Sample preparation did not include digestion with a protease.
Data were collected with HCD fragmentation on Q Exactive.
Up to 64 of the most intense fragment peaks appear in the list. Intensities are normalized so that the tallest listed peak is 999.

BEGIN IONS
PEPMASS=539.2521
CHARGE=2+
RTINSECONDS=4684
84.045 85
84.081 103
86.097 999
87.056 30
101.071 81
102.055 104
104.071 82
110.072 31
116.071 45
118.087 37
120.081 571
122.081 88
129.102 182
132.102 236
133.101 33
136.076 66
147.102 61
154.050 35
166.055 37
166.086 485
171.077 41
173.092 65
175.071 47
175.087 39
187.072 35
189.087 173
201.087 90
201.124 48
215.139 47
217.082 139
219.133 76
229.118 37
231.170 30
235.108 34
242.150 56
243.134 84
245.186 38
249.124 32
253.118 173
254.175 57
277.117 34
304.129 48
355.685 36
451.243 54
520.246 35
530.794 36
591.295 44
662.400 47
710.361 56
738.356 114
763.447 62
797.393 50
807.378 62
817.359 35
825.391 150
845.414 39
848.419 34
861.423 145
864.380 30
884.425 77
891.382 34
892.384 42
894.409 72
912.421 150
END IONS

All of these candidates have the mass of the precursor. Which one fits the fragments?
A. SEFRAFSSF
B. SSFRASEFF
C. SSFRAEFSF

The answer is SEFRAFSSF, option A. The matched b and y ions number 8 for A, 3 for B and 5 for C.

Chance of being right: 99%
Assignments: y1 = 166.09 | y2 = 253.12 | y7 = 861.42 | b2 = 217.08 | b4 = 520.25 | b6 = 738.36 | b7 = 825.39 | b8 = 912.42 | y2-H2O = 235.11 | b7-H2O = 807.38 | b8-H2O = 894.41 | a2 = 189.09 | a6 = 710.36 | a7 = 797.39 | a8 = 884.43 | immonium E-H2O = 84.05 | immonium E = 102.06 | immonium F = 120.08